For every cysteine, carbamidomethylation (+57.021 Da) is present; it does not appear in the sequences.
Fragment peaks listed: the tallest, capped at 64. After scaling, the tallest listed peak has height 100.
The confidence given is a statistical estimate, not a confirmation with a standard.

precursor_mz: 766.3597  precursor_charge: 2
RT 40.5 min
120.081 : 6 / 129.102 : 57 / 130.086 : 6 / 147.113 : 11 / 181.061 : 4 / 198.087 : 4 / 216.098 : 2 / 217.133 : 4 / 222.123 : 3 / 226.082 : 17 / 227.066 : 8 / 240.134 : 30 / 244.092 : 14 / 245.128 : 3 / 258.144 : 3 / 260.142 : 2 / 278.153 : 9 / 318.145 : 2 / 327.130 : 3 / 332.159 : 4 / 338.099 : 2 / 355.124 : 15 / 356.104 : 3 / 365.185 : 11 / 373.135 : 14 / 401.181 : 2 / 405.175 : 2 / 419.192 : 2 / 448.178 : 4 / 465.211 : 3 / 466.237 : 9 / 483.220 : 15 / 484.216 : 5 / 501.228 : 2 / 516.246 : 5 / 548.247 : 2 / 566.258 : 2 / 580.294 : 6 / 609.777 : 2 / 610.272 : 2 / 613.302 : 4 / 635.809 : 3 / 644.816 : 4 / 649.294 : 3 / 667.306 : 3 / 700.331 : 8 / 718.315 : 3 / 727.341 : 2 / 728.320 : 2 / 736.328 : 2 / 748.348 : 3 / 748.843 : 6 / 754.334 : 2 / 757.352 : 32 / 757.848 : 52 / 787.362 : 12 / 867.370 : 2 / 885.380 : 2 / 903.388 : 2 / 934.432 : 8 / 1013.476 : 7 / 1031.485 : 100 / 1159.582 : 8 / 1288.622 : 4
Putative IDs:
- QDEKPFSSFTSMK | 0.99
PTMs: none
Elemental formula: C67H102N16O23S
Share of listed intensity explained: 88%
Backbone bonds with an ion: 11 of 12
Precursor neutral mass: 1530.705 Da
Order taken from the database: Q1-D2
Assignments: y9 (1031.485) | y1-H2O (129.102) | prec-NH3^2+ (757.848) | prec-H2O^2+ (757.352) | internal-EK-H2O (240.134) | b2-H2O (226.082) | b3-H2O (355.124) | b4-H2O (483.220) | b2 (244.092) | b3 (373.135) | y7 (787.362) | y1 (147.113) | y3 (365.185) | y4 (466.237) | y2 (278.153) | y6 (700.331) | b2-NH3 (227.066) | y10 (1159.582) | y8 (934.432) | y9-H2O (1013.476) | y1-NH3 (130.086) | imm(F) (120.081) | y10^2+ (580.294) | y9^2+ (516.246) | internal-PF-CO (217.133) | y11^2+ (644.816) | y11 (1288.622) | y5 (613.302) | internal-PFS (332.159) | internal-EK (258.144) | internal-PF (245.128) | internal-PFSSFT (667.306) | y11-H2O^2+ (635.809) | internal-PFSSF (566.258) | a2 (216.098) | b6-NH3 (728.320) | b6-H2O (727.341) | internal-PFSS (419.192) | y2-H2O (260.142) | b4 (501.228)

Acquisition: Species: Homo sapiens. Fragmentation type: HCD.